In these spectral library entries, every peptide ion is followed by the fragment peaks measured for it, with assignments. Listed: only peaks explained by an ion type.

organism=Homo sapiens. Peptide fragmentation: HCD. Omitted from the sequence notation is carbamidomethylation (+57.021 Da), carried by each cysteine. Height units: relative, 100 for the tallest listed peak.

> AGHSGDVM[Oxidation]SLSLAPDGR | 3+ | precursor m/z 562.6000
110.071 8 H immonium
173.128 14 SL-28 internal
175.119 10 y1
201.124 12 SL internal
217.064 3 M[Oxidation]S-18 internal
222.613 14 y4^2+
232.140 70 y2
235.075 2 M[Oxidation]S internal
266.124 6 b3
347.168 3 y3
353.157 3 b4
386.157 7 b8^2+
420.665 11 b9-18^2+
427.196 11 y4-17
429.675 13 b9^2+
444.220 57 y4
498.229 2 y5-17
507.193 6 b6-18
515.257 57 y5
520.728 8 b11-18^2+
525.205 14 b6
529.732 7 b11^2+
596.280 7 a7
606.261 8 b7-18
624.274 40 b7
628.341 35 y6
697.359 2 y7-18
707.310 6 b8-64
715.372 100 y7
771.304 13 b8
828.460 3 y8
840.331 28 b9-18
858.337 19 b9
915.486 10 y9
953.408 3 b10-18
1040.444 10 b11-18
How sure: 99%

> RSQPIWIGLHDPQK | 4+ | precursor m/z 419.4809
110.071 13 H immonium
129.102 19 y1-18
130.086 11 y1-17
147.112 16 y1
159.091 65 W immonium
183.149 56 PI-28 internal
186.603 16 b3^2+
198.124 6 QP-28 internal
211.144 6 PI internal
226.117 28 QP internal
235.129 17 b4^2+
244.140 32 b2
253.092 26 HD internal
257.160 5 y2-18
258.144 7 y2-17
272.175 100 IW-28 internal
275.170 7 y2
300.170 18 IW internal
308.171 7 GLH internal
312.658 11 y5^2+
344.203 42 a3
355.168 12 b3-17
357.191 12 WIG internal
366.176 6 LHD internal
384.710 5 b6^2+
397.710 20 y7^2+
423.198 48 GLHD internal
454.252 24 y8^2+
469.249 14 b4
487.249 16 y4
538.779 19 y9-17^2+
547.292 30 y9^2+
554.339 18 a5
565.308 12 b5-17
582.335 26 b5
624.308 25 y5
794.413 94 y7
907.497 18 y8
How sure: 99%

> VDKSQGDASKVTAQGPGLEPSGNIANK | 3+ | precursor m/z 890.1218
244.130 13 y2-17
261.156 13 y2
332.193 14 y3
343.197 9 b3
397.207 7 PGLE internal
430.230 9 b4
540.275 9 b5-18
558.291 15 b5
598.821 22 y12^2+
627.330 8 y13^2+
708.358 7 b14^2+
730.343 10 b7
782.413 14 y8-18
783.405 9 y8-17
800.424 100 y8
870.443 10 b18^2+
884.121 8 prec-18^3+
884.451 17 prec-17^3+
911.457 8 y9-18
912.457 8 y9-17
929.473 27 y9
934.966 20 b19^2+
1016.499 9 b10
1042.537 7 y10
1056.040 11 y22^2+
1099.580 11 y11
1111.545 7 y23-17^2+
1112.548 12 b23^2+
1115.550 7 b11
1163.586 12 y24^2+
1196.626 35 y12
1216.620 8 b12
1253.646 39 y13
1287.665 9 b13
1364.664 9 y14-17
1415.720 13 b14
1472.734 13 b15
1553.790 7 y16
How sure: 99%